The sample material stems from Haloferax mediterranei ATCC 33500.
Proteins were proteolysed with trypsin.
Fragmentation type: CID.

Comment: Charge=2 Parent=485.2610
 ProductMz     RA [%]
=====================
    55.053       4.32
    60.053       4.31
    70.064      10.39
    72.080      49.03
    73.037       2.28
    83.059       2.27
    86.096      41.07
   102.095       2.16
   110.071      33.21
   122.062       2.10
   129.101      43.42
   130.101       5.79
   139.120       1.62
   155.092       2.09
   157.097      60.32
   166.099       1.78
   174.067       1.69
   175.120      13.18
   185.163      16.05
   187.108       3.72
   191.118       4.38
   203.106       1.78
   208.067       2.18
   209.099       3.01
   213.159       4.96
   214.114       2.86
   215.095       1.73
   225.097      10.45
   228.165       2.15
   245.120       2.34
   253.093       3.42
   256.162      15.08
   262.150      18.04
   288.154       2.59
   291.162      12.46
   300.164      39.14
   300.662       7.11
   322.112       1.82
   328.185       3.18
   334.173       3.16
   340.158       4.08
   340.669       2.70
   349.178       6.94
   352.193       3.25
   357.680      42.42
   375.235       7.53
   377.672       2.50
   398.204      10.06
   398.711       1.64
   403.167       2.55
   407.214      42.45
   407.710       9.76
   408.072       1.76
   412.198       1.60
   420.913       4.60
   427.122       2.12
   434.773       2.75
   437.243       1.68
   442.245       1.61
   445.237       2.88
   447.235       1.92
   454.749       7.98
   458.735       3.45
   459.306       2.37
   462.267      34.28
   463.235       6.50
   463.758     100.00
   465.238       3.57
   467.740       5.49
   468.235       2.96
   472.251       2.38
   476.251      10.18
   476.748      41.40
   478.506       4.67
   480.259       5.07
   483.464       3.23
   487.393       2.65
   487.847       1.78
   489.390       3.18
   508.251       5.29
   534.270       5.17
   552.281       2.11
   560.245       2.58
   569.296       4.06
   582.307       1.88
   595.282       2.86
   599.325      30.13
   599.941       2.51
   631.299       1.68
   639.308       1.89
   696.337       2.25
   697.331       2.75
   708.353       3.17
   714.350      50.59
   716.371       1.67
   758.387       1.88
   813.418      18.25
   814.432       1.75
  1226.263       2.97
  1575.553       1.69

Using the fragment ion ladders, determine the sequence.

Precursor record: m/z 485.2610 | charge 2+ | neutral mass 968.507 Da.

y ions, from the C-terminus, starting at water plus a proton (19.018):
y1 175.120: +156.102 = R
y2 262.150: +87.030 = S
y3 375.235: +113.085 = L/I
y4 462.267: +87.032 = S
y5 599.325: +137.058 = H
y6 714.350: +115.025 = D
y7 813.418: +99.068 = V
Subtract the last y ion from the whole peptide (MH+): 156.10 = a gap (could be R, or G + V, in either order)

b ladder (N-terminus first), start = proton (1.007):
b? 157.097: +156.090 = a gap (could be R, or G + V, in either order)
b? 256.162: +99.065 = V
b? 508.251: +252.089 = a gap (could be D + H, in either order)
b? 595.282: +87.031 = S
Last b ion to MH+ minus water: 356.22 = an unassigned stretch

The steps fix <gap 156.090>VDHSLSR, where a mass stands for residues that they leave open. I and L are not distinguished.

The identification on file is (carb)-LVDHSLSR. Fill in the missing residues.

156.090 = (carb)-L (calculated 156.090)
The whole peptide comes to 968.504 Da, against 968.507 measured.

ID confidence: high
Ions assigned: immonium V 72.08, immonium L/I 86.10, immonium H 110.07, a1 129.10, b1 157.10, y1 175.12, int(HS) 225.10, y2-NH3 245.12, int(DH) 253.09, b2 256.16, y2 262.15, int(SLS) 288.15, y5-H2O 2+ 291.16, y5 2+ 300.16, y6 2+ 357.68, y3 375.24, b7 2+ 398.20, y7 2+ 407.21, y4-NH3 445.24, y4 462.27, precursor-H2O 2+ 476.25, precursor-NH3 2+ 476.75, a4 480.26, b4 508.25, b5 595.28, y5 599.33, y6-H2O 696.34, y6-NH3 697.33, y6 714.35, y7 813.42